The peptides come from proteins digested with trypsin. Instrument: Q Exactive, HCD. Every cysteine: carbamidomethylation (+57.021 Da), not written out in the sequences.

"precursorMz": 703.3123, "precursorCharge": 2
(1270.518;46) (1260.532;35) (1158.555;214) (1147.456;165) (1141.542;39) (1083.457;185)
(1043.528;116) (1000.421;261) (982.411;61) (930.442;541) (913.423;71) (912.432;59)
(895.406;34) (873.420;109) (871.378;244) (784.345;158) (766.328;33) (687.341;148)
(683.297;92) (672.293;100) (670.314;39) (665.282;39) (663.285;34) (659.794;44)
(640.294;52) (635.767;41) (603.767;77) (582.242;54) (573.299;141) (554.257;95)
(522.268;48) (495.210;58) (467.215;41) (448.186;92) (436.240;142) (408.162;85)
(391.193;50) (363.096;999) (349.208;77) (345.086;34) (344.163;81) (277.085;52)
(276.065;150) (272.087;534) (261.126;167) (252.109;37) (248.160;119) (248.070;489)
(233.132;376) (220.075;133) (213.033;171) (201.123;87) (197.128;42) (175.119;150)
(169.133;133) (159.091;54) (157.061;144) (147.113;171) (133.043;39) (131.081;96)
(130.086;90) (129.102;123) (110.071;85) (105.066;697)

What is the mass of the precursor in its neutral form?
(m/z − 1.00728) × 2 = 1404.610 Da.

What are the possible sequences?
{"SCDIGWNHSTTK": 0.99}

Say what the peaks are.
imm(H)	110.07
y1-H2O	129.10
y1-NH3	130.09
imm(C(cam))	133.04
y1	147.11
imm(W)	159.09
a2	220.08
b2	248.07
y2	248.16
int. NH	252.11
int. CD	276.07
b3-H2O	345.09
y3	349.21
b3	363.10
y4	436.24
int. GWNH	495.21
y9(2+)	522.27
y5	573.30
y11(2+)	659.79
y6-NH3	670.31
y6	687.34
y7	873.42
y8-H2O	912.43
y8-NH3	913.42
y8	930.44
y9	1043.53
y10	1158.56

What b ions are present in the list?
b2 and b3.

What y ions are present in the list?
y1, y2, y3, y4, y5, y6, y7, y8, y9, y10 and y11.